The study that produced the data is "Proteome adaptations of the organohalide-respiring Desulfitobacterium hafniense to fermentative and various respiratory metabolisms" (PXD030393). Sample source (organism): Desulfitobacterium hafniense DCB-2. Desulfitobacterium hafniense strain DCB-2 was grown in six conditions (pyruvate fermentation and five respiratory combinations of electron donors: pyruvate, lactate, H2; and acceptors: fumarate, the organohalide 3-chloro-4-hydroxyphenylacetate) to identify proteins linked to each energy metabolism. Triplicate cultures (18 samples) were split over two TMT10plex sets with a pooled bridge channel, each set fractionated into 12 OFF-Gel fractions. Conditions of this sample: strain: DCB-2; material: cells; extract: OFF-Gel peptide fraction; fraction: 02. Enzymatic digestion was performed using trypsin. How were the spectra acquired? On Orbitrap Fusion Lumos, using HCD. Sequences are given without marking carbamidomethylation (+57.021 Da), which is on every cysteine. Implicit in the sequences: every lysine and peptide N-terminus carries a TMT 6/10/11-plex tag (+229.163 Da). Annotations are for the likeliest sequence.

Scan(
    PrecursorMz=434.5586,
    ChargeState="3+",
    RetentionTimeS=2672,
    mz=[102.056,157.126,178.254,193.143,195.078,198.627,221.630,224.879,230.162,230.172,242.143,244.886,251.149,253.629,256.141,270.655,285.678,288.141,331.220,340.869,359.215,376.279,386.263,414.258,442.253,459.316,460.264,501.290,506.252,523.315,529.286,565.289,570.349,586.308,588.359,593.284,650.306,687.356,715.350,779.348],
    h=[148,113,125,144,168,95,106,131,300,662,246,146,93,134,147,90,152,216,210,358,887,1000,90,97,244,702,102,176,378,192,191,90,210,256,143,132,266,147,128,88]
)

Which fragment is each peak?
y1 +K: 376.279
y2 +M(ox): 523.315
b1 +E: 359.215
b2 +M(ox): 506.252
b3 +S: 593.284
b4 +G: 650.306
b5 +E: 779.348
y2-CH4SO: 459.316
y3-CH4SO: 588.359
b2-CH4SO: 442.253
b3-CH4SO: 529.286
b4-CH4SO: 586.308
b5-CH4SO: 715.350
a1: 331.220
a3: 565.289
immonium E: 102.056
whole tag: 230.172

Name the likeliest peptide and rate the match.
EM(ox)SGEM(ox)K [very strong]

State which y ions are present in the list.
y1 and y2.

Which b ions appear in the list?
b1, b2, b3, b4 and b5.

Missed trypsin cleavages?
No missed cleavages.